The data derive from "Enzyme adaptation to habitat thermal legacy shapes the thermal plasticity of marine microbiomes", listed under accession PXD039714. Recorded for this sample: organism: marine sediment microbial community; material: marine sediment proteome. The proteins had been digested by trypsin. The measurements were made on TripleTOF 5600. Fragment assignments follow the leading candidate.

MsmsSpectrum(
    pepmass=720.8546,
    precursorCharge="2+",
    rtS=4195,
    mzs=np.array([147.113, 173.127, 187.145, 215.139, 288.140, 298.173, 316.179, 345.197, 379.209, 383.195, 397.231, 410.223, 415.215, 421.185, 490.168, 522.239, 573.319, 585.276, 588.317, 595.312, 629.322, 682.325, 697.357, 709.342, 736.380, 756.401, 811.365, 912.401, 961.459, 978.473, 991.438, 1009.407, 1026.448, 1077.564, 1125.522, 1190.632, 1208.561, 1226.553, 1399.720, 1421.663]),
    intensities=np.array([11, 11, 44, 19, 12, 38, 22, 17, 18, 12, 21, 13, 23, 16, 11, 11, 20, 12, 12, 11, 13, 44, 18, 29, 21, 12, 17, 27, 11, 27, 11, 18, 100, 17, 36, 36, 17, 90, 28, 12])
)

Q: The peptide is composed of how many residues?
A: The peptide is 13 residues long.

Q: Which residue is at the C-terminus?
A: R, that is, arginine.

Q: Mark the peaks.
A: y(3) +GFR (379.209), y(6) +SSE (682.325), y(7) +E (811.365), y(8) +T (912.401), y(9) +N (1026.448), y(10) +V (1125.522), y(11) +T (1226.553), b(2) +TI (215.139), y(9)-NH3 (1009.407), y(11)-H2O (1208.561), b(3)-H2O (298.173), a(2) (187.145)

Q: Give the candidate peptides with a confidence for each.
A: TITVNTESSEGFR - 0.99